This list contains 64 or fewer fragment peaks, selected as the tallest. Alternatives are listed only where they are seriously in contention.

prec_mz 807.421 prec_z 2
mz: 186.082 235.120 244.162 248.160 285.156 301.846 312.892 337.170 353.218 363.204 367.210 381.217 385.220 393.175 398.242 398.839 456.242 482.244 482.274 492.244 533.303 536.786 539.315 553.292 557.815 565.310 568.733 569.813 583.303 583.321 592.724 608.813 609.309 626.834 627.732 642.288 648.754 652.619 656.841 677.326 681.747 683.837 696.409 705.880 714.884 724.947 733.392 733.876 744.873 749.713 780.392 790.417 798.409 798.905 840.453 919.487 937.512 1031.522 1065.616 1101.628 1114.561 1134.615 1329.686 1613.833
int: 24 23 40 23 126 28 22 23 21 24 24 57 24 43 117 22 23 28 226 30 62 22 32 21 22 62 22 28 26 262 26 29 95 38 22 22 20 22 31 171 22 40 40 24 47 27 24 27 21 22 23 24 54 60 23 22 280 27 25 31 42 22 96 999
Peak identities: 248.16 -> y2, 385.22 -> y3, 482.27 -> y4, 583.32 -> y5, 696.41 -> y6, 840.45 -> y8, 937.51 -> y9, 1065.62 -> y10, 533.30 -> y10++, 608.81 -> y11++, 1329.69 -> y12, 714.88 -> y13++, 285.16 -> b3, 398.24 -> b4, 677.33 -> b6, 1031.52 -> b10, 683.84 -> b13++, 367.21 -> y3-H2O, 565.31 -> y5-H2O, 919.49 -> y9-H2O, 656.84 -> y12-NH3++, 705.88 -> y13-H2O++, 381.22 -> b4-NH3, 1114.56 -> b11-H2O, 798.41 -> parent-H2O++, 798.91 -> parent-NH3++, 1613.83 -> parent, 235.12 -> internal PH
Proposed peptide: GQVLC[Trioxidation]KPGSITPHTK
Confidence: 90%
Alternative assignments: none found
Formula: C68H116N20O23S; Calculated mass: 1612.8243 Da; Share of listed intensity explained: 75%; Cleavages seen: 11 of 14; Protein: Elongation factor Tu (tufA, Q99QM0); Residues the ladder does not order: G1-Q2, G8-S9, T14-K15

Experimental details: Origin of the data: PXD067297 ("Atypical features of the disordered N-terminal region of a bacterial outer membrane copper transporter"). Origin (species): Caulobacter vibrioides NA1000. Conditions of this sample: strain: NA1000; medium: PYE. Enzyme: trypsin. Instrument | timsTOF Pro.